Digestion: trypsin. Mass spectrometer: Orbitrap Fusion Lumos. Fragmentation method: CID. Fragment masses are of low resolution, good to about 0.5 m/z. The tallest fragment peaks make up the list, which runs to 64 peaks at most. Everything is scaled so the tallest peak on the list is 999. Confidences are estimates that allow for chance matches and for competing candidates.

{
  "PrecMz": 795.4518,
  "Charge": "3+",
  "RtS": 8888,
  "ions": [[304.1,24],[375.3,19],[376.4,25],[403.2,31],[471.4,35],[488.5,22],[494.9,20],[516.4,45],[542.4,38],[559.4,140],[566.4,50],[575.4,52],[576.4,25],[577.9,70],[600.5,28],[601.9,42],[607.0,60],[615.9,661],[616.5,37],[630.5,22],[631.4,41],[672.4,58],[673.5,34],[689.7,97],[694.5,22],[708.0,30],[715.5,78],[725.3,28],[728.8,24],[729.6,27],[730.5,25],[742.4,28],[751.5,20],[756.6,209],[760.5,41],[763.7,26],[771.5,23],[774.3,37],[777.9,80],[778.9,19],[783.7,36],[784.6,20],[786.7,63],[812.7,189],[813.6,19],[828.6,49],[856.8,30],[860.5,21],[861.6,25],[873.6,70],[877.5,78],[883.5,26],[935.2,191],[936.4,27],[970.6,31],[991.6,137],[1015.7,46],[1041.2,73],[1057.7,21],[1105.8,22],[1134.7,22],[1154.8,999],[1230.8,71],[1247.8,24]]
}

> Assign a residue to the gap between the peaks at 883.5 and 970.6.
The observed gap, 87.1, agrees with the residue mass of serine (S), 87.0.

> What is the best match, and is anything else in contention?
FGVVLDEIK(+229.16)PSSAPELQAVR (almost certain)

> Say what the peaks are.
1154.8 y(11); 615.9 b(9)++; 756.6 y(12)++; 935.2 y(15)++; 812.7 y(7); 991.6 y(16)++; 715.5 y(6); 1041.2 y(17)++; 1230.8 b(9); 873.6 b(8); 577.9 y(11)++; 516.4 b(5); 631.4 b(6); 760.5 b(7); 970.6 y(9); 403.2 b(4); 708.0 b(11)++; 883.5 y(8); 1105.8 b(19)++; 1057.7 y(10); 813.6 y(7) 13C

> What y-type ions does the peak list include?
y6, y7, y8, y9, y10, y11, y12, y15, y16 and y17.

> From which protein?
Coatomer subunit epsilon (COPE, O14579), residues 66 to 85.